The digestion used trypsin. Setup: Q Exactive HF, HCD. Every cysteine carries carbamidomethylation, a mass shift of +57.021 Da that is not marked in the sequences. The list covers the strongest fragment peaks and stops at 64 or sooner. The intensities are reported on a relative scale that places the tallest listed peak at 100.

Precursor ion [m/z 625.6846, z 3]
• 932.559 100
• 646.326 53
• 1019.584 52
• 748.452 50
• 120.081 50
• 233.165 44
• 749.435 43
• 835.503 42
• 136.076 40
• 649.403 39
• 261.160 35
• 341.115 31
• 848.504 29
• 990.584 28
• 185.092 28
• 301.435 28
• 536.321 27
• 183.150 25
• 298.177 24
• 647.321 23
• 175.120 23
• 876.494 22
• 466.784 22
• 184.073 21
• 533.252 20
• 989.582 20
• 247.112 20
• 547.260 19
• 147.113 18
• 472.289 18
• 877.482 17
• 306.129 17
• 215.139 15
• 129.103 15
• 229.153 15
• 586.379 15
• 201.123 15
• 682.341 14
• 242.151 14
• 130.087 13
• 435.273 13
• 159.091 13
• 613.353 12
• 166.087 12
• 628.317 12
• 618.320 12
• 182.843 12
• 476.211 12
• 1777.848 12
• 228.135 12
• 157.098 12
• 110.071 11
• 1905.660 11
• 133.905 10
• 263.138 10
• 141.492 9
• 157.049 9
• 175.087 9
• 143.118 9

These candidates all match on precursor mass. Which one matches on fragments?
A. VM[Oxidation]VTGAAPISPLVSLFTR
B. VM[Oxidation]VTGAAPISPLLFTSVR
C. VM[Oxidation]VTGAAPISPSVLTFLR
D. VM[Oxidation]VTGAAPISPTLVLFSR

VM[Oxidation]VTGAAPISPSVLTFLR, candidate C. b and y ions matched: 8 for A, 7 for B, 10 for C and 7 for D.

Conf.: 99%
Interpreted peaks:
120.081	imm F
175.120	y1
247.112	b2
298.177	internal PIS
435.273	y3
466.784	y8++
536.321	y4
628.317	b7-H2O
646.326	b7
649.403	y5
835.503	y7
932.559	y8
1019.584	y9